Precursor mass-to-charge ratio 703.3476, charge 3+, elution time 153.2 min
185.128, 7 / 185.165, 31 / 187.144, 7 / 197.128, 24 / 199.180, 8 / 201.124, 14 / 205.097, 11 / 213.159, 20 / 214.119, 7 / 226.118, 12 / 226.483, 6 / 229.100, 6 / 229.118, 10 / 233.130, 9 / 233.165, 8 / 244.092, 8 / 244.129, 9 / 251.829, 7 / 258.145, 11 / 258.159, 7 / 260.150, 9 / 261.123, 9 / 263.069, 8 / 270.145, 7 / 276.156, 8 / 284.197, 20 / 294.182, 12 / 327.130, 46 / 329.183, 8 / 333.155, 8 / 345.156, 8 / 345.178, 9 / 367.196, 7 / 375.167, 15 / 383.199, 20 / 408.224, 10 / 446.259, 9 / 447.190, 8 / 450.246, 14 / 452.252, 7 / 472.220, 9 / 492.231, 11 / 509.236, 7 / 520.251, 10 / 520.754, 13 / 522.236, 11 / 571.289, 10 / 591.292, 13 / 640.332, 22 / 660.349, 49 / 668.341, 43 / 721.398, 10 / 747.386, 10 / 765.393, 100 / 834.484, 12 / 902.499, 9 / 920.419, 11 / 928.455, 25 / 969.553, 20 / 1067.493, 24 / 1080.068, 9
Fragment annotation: 205.097 = b2 | 294.182 = y2 | 333.155 = b3 | 345.156 = int GWT | 345.178 = int TDK | 375.167 = int PYN | 383.199 = y6(2+) | 408.224 = y3 | 472.220 = int PPYN | 522.236 = int PYNF | 571.289 = y4 | 668.341 = y5 | 765.393 = y6 | 920.419 = b8 | 928.455 = y7 | 1067.493 = b9
Candidate sequences:
- FGQGWTDKFIYPPYNFK, 99%
Chemical formula: C105H138N22O25; Matched intensity: 37%; Bonds covered: 10 of 16; Source protein: S-adenosylmethionine:tRNA ribosyltransferase-isomerase (queA-2, Q8KCU4); Taxon: Chlorobaculum tepidum; Order not shown by the fragments: F1-G2, G4-K8, F16-K17

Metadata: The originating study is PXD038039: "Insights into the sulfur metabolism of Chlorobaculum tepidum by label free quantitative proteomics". Source organism: Chlorobaculum tepidum TLS. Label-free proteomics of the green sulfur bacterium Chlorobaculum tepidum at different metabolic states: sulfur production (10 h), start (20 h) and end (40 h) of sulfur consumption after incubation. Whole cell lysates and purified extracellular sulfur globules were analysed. Sample details: material: whole cell lysate; time: 40 hours post incubation. Proteins were proteolysed with trypsin. Ion dissociation was performed by HCD.